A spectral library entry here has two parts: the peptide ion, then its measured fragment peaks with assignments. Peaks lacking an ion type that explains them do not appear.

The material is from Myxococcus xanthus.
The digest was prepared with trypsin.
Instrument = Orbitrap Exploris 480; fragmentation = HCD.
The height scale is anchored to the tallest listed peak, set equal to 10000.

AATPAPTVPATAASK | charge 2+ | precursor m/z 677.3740
• 252.1345;1135 int. ATP-H2O
• 270.1454;1184 int. ATP
• 280.1649;753 int. PTV-H2O
• 298.1763;588 int. PTV
• 305.1812;226 y3
• 323.1726;527 b4-H2O
• 341.1833;373 b4
• 367.1997;295 int. TPAP
• 376.2215;208 y4
• 384.2266;227 a5
• 394.2079;1293 b5-H2O
• 412.2201;1014 b5
• 462.7601;258 y10-H2O²⁺
• 466.2673;507 int. PAPTV
• 471.7662;10000 y10²⁺
• 507.2863;552 y11²⁺
• 546.8061;263 y12-H2O²⁺
• 555.8102;2896 y12²⁺
• 597.3321;1655 y13-H2O²⁺
• 606.3356;1942 y13²⁺
• 627.3438;334 y7-H2O
• 632.8535;237 y14-H2O²⁺
• 645.3567;5923 y7
• 668.3699;867 precursor-H2O²⁺
• 691.3753;279 b8-H2O
• 709.3898;217 b8
• 744.4233;944 y8
• 845.4714;943 y9
• 924.5172;423 y10-H2O
• 942.5253;9790 y10
• 1013.5629;1537 y11
• 1110.6149;3240 y12
Reliability: 99%

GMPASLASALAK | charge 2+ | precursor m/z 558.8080
• 256.1287;1104 int. PAS
• 331.2338;270 y3
• 369.2136;305 int. PASL
• 440.2494;300 int. PASLA
• 455.7710;1670 y10-H2O²⁺
• 464.7774;10000 y10²⁺
• 489.3044;878 y5
• 673.4286;1283 y7
• 760.4560;6167 y8
• 831.4949;3376 y9
• 928.5471;3586 y10
Reliability: 99%

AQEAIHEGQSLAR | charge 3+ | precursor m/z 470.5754
• 359.2429;849 y3
• 446.2758;1482 y4
• 449.2307;10000 y8²⁺
• 505.7721;2005 y9²⁺
• 541.2900;2344 y10²⁺
• 574.3351;759 y5
• 596.8063;4881 y11-H2O²⁺
• 605.8118;6508 y11²⁺
• 614.3274;976 y6-NH3
• 631.3536;5216 y6
• 661.3282;6724 y12-NH3²⁺
• 669.8477;894 y12²⁺
• 760.3935;6921 y7
• 897.4545;3721 y8
Reliability: 99%

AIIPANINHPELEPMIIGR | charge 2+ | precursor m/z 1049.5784
• 283.1403;770 int. PAN
• 298.2127;489 b3
• 345.2250;447 y3
• 396.2223;485 int. IPAN
• 510.2687;559 int. PANIN
• 580.3468;512 b6
• 647.3269;1111 int. PANINH
• 686.4036;1766 y6
• 693.4333;381 b7
• 703.3666;370 y12²⁺
• 807.4778;230 b8
• 815.4497;441 y7
• 816.9305;529 y14²⁺
• 892.4639;948 y16-NH3²⁺
• 900.9767;10000 y16²⁺
• 916.5367;422 a9
• 928.5294;412 y8
• 944.5334;1360 b9
• 949.0157;237 y17-NH3²⁺
• 957.5172;1467 y17²⁺
• 1041.0703;1753 precursor-NH3²⁺
• 1154.6243;5165 y10
• 1291.6870;1175 y11
• 1405.7272;1780 y12
• 1412.7513;816 b13
• 1518.8027;457 y13
• 1632.8564;323 y14
• 1703.8988;273 y15
• 1800.9497;2282 y16
Reliability: 99%

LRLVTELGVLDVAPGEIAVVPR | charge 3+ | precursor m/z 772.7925
• 272.1727;584 y2
• 284.1241;566 int. PGE
• 371.2413;903 y3
• 397.2090;581 int. PGEI
• 468.2450;604 int. PGEIA
• 469.2770;3525 y9²⁺
• 470.3054;581 y4
• 491.3095;577 b9²⁺
• 504.7932;578 y10²⁺
• 541.3456;1378 y5
• 583.3872;430 b5
• 596.3600;420 b11-H2O²⁺
• 605.3734;1647 b11²⁺
• 654.4309;837 y6
• 712.4407;524 b6
• 767.1181;402 precursor-NH3³⁺
• 783.4663;493 y7
• 825.5195;993 b7
• 840.4996;1022 y8
• 882.5408;2318 b8
• 937.5478;10000 y9
• 981.6074;2438 b9
• 1008.5876;2576 y10
• 1107.6488;461 y11
• 1209.7156;2603 b11
• 1222.6681;554 y12
• 1308.7886;786 b12
• 1335.7750;438 y13
• 1379.8335;2009 b13
Reliability: 99%